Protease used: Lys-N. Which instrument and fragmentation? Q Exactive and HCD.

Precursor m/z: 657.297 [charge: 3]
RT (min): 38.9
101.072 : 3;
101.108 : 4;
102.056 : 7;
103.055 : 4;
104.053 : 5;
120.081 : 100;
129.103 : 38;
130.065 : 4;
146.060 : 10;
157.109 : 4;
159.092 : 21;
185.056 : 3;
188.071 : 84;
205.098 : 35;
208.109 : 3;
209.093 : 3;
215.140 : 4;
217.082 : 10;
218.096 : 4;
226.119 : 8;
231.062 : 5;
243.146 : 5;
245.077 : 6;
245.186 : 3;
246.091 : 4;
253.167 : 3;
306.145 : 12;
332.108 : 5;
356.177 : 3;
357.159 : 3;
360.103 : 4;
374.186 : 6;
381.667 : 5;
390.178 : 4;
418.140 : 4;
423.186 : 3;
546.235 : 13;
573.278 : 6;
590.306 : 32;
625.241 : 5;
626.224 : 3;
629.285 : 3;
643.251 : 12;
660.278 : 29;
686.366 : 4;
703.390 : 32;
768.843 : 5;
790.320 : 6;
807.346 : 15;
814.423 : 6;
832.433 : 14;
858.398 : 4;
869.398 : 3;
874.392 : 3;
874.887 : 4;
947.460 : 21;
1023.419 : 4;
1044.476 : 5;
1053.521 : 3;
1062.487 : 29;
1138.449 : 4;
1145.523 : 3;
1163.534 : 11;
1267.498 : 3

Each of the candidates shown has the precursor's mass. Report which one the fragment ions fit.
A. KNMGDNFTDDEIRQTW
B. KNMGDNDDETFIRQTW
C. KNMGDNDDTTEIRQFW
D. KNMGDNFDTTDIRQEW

Choice A, KNMGDNFTDDEIRQTW. The b and y ions that match come to 17 for A, 10 for B, 5 for C and 9 for D.

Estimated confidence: 0.99
Peak annotations: 205.098 y1 | 306.145 y2 | 590.306 y4 | 703.390 y5 | 832.433 y6 | 947.460 y7 | 1062.487 y8 | 1163.534 y9 | 243.146 b2 | 374.186 b3 | 546.235 b5 | 660.278 b6 | 807.346 b7 | 1023.419 b9 | 1138.449 b10 | 1267.498 b11 | 768.843 b13^2 | 573.278 y4-NH3 | 686.366 y5-NH3 | 814.423 y6-H2O | 1044.476 y8-H2O | 1145.523 y9-H2O | 226.119 b2-NH3 | 356.177 b3-H2O | 357.159 b3-NH3 | 643.251 b6-NH3 | 790.320 b7-NH3 | 625.241 b11-H2O^2 | 874.392 b15-H2O^2 | 874.887 b15-NH3^2 | 101.108 a1 | 217.082 int(TD) | 218.096 int(NM-CO) | 231.062 int(DD) | 245.077 int(DE) | 246.091 int(NM) | 332.108 int(TDD) | 360.103 int(DDE) | 418.140 int(NMGD) | 101.072 imm Q | 102.056 imm E | 104.053 imm M | 120.081 imm F | 159.092 imm W